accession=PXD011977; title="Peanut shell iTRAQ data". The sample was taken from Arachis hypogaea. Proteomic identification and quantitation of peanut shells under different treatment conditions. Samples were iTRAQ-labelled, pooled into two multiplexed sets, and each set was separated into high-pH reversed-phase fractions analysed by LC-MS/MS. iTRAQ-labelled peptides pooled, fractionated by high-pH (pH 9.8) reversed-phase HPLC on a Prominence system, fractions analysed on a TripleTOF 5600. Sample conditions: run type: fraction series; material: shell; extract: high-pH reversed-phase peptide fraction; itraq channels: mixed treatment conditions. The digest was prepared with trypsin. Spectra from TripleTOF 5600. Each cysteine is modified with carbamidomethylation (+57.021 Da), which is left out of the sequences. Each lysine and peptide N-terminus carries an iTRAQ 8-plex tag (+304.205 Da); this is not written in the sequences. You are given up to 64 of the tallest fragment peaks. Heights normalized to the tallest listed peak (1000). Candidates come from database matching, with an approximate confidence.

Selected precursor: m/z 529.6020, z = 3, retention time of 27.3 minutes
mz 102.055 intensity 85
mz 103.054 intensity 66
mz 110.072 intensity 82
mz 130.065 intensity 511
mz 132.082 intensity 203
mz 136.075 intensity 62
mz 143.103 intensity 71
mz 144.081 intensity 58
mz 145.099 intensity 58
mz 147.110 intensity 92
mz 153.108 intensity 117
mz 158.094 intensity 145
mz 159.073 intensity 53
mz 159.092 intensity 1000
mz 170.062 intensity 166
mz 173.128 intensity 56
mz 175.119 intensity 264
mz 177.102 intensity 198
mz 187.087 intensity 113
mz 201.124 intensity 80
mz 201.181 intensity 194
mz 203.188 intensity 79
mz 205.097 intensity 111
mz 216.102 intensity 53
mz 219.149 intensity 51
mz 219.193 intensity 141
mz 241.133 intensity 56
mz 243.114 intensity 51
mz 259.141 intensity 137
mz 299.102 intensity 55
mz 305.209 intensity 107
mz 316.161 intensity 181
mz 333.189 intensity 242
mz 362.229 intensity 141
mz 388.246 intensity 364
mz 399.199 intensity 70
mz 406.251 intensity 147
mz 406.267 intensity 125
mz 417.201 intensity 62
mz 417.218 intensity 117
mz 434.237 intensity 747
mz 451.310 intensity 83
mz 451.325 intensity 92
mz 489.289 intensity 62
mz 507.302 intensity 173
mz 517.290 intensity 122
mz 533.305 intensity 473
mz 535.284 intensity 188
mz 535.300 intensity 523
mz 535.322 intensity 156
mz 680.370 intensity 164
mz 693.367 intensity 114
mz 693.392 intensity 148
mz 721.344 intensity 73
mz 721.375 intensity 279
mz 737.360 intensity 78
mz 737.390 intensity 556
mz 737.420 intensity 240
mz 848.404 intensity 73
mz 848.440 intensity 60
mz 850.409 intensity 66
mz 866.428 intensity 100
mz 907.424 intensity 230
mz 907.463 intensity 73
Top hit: TEWEGFVTGTR
Confidence: 99%
Mods: only the fixed ones; Elemental formula: C64[13C]7H107N18[15N]O22; Calculated monoisotopic mass: 1585.8043 Da; Share of listed intensity explained: 56%; Bond coverage: 9 of 10; Precursor neutral mass: 1585.784 Da; Residues the ladder does not order: G9-T10
Fragment matches:
mz 102.055 intensity 85 <immonium E>
mz 103.054 intensity 66 <?>
mz 110.072 intensity 82 <?>
mz 130.065 intensity 511 <?>
mz 132.082 intensity 203 <?>
mz 136.075 intensity 62 <?>
mz 143.103 intensity 71 <?>
mz 144.081 intensity 58 <?>
mz 145.099 intensity 58 <?>
mz 147.110 intensity 92 <?>
mz 153.108 intensity 117 <?>
mz 158.094 intensity 145 <y1-17>
mz 159.073 intensity 53 <?>
mz 159.092 intensity 1000 <immonium W>
mz 170.062 intensity 166 <?>
mz 173.128 intensity 56 <internal VT-28>
mz 175.119 intensity 264 <y1>
mz 177.102 intensity 198 <internal GF-28>
mz 187.087 intensity 113 <?>
mz 201.124 intensity 80 <internal VT>
mz 201.181 intensity 194 <?>
mz 203.188 intensity 79 <?>
mz 205.097 intensity 111 <internal GF>
mz 216.102 intensity 53 <?>
mz 219.149 intensity 51 <?>
mz 219.193 intensity 141 <?>
mz 241.133 intensity 56 <?>
mz 243.114 intensity 51 <?>
mz 259.141 intensity 137 <y2-17>
mz 299.102 intensity 55 <?>
mz 305.209 intensity 107 <?>
mz 316.161 intensity 181 <y3-17>
mz 333.189 intensity 242 <y3>
mz 362.229 intensity 141 <?>
mz 388.246 intensity 364 <?>
mz 399.199 intensity 70 <?>
mz 406.251 intensity 147 <?>
mz 406.267 intensity 125 <b1>
mz 417.201 intensity 62 <?>
mz 417.218 intensity 117 <?>
mz 434.237 intensity 747 <y4>
mz 451.310 intensity 83 <?>
mz 451.325 intensity 92 <?>
mz 489.289 intensity 62 <?>
mz 507.302 intensity 173 <a2>
mz 517.290 intensity 122 <b2-18>
mz 533.305 intensity 473 <y5>
mz 535.284 intensity 188 <?>
mz 535.300 intensity 523 <b2>
mz 535.322 intensity 156 <?>
mz 680.370 intensity 164 <y6>
mz 693.367 intensity 114 <?>
mz 693.392 intensity 148 <a3>
mz 721.344 intensity 73 <?>
mz 721.375 intensity 279 <b3>
mz 737.360 intensity 78 <?>
mz 737.390 intensity 556 <y7>
mz 737.420 intensity 240 <?>
mz 848.404 intensity 73 <?>
mz 848.440 intensity 60 <y8-18>
mz 850.409 intensity 66 <b4>
mz 866.428 intensity 100 <y8>
mz 907.424 intensity 230 <?>
mz 907.463 intensity 73 <b5>